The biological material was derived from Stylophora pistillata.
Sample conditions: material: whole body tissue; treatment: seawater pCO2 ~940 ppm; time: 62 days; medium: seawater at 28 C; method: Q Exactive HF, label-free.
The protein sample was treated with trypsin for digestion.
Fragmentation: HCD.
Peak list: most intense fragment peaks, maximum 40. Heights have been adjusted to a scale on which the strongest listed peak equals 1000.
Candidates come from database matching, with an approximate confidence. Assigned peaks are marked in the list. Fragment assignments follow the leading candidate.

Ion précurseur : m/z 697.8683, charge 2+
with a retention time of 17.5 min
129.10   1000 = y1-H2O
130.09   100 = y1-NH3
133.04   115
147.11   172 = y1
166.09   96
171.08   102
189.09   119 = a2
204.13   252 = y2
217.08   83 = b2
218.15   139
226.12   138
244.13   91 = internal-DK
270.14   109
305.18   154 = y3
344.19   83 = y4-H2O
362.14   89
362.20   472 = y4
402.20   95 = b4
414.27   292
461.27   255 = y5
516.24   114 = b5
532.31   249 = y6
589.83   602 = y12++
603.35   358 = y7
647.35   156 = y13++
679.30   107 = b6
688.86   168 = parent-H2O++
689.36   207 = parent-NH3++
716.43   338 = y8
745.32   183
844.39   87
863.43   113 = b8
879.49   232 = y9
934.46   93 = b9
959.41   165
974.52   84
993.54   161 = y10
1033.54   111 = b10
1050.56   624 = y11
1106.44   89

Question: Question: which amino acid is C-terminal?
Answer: The residue is lysine (K).

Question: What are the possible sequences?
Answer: TDKGNYLAAVGTGK
Probability correct: 0.99
Lower-ranked matches: none

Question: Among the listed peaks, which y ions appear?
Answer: y1, y2, y3, y4, y5, y6, y7, y8, y9, y10, y11, y12 and y13.

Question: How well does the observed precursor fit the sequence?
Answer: We calculate m/z 697.8673, so the error is +1.4 ppm.

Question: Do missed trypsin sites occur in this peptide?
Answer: Missed cleavages: 1; C-terminal to K3.

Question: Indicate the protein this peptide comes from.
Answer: Fascin (FSCN1, A0A2B4RKU0), residues 218 to 231.